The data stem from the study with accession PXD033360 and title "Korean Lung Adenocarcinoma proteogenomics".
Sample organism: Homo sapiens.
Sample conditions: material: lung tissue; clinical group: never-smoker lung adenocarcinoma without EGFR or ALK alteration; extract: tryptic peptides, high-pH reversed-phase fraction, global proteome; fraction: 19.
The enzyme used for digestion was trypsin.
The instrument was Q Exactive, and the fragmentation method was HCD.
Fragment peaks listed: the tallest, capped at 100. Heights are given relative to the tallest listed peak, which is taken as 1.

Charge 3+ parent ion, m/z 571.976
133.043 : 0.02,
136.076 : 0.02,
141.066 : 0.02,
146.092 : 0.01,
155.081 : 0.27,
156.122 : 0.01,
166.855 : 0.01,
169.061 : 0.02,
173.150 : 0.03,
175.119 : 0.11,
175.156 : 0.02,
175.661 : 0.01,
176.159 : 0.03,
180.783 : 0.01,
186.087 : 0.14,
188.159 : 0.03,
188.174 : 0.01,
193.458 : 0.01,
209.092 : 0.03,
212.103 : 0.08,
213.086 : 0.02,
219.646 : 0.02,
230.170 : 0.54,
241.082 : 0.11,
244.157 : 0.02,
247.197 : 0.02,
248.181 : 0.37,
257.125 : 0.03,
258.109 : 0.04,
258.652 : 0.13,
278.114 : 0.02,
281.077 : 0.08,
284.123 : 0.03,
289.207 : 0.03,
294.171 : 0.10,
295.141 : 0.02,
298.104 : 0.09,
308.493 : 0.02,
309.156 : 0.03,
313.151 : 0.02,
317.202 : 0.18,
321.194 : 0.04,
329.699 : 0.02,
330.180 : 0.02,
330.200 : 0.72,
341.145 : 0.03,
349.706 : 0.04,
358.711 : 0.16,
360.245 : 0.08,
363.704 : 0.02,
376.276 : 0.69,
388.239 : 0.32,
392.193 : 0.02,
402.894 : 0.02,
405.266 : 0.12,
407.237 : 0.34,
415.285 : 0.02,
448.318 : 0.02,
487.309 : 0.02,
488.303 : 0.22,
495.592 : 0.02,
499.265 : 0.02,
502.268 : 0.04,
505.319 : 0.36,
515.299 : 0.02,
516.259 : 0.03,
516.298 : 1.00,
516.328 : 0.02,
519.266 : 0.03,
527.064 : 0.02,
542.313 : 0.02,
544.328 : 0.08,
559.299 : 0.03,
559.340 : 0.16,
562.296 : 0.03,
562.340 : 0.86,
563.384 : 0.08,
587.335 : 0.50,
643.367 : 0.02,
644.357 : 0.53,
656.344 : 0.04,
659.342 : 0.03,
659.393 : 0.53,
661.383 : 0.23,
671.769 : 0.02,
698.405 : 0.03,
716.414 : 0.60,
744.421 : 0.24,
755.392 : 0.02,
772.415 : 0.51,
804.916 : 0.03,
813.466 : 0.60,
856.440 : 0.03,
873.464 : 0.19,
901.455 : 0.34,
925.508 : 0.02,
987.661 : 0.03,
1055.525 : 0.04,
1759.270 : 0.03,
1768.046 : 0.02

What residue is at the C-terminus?
The residue is lysine (K).

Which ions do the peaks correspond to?
376.276 (y1 +K[TMT6plex]); 505.319 (y2 +E); 562.340 (y3 +G); 659.393 (y4 +P); 330.200 (y4++); 716.414 (y5 +G); 358.711 (y5++); 813.466 (y6 +P); 407.237 (y6++); 317.202 (b1 +[TMT6plex]-S); 388.239 (b2 +A); 516.298 (b3 +Q); 587.335 (b4 +A); 644.357 (b5 +G); 772.415 (b6 +Q); 901.455 (b7 +E); 1055.525 (b9 +PG); 487.309 (y2-H2O); 244.157 (y2-H2O++); 544.328 (y3-H2O); 321.194 (y4-H2O++); 698.405 (y5-H2O); 349.706 (y5-H2O++); 755.392 (b6-NH3); 289.207 (a1); 360.245 (a2); 488.303 (a3); 559.340 (a4); 744.421 (a6); 873.464 (a7); 155.081 (internal-PG); 186.087 (internal-GQ); 212.103 (internal-GPG); 257.125 (internal-QAG); 258.109 (internal-QE); 284.123 (internal-EPG); 309.156 (internal-PGPG); 341.145 (internal-GPGE); 230.170 (cleaved tag)

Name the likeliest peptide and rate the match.
[TMT6plex]-SAQAGQEPGPGEK[TMT6plex]
Confidence: near certain